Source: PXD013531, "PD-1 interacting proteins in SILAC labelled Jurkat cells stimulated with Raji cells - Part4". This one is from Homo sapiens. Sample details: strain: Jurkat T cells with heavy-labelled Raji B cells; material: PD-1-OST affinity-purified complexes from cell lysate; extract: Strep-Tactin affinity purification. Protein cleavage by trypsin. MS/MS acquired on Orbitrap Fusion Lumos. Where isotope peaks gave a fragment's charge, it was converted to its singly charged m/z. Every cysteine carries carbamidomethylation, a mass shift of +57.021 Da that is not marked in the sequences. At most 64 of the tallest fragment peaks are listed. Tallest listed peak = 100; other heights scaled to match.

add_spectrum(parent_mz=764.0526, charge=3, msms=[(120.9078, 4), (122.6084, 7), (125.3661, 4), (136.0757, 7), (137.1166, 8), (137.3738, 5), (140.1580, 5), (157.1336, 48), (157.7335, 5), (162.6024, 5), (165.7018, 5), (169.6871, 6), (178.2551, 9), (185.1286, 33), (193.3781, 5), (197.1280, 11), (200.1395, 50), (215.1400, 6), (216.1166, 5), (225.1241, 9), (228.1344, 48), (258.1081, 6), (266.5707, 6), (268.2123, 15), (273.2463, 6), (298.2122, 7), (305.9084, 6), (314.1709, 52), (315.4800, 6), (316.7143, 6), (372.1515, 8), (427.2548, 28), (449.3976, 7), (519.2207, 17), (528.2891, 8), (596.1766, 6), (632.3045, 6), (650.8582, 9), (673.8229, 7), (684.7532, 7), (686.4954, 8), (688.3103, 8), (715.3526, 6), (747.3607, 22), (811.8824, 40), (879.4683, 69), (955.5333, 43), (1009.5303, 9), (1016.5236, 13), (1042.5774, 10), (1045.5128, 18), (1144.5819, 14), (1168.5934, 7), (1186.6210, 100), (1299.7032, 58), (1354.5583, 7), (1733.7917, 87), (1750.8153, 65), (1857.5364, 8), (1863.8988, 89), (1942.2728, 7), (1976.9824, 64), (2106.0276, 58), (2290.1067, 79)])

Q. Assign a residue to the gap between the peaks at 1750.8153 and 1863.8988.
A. A gap of 113.0835 fits leucine or isoleucine (L/I), residue mass 113.0841.

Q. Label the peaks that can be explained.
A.
1863.8988,y16
879.4683,y8
1750.8153,y15
1976.9824,y17
2106.0276,y18
314.1709,b3
157.1336,a2
811.8824,y14²⁺
185.1286,b2
427.2548,b4
747.3607,y13²⁺
268.2123,y2
1144.5819,y10
1016.5236,y9
137.1166,y1-H2O
673.8229,y12²⁺
258.1081,internal-QE

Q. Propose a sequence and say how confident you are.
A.
#1 AIELLQEFSDQHPENAAEIK[Label:13C(6)15N(2)] - 99%

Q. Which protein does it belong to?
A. Signal recognition particle subunit SRP72 (SRP72, O76094), residues 357 to 376.

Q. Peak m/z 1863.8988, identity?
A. m/z 1863.8988 = y16; the last 16 residues (LQEFSDQHPENAAEIK), charge 1+.

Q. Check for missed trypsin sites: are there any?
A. None present.

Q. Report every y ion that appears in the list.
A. y2, y8, y9, y10, y12, y13, y14, y15, y16, y17 and y18.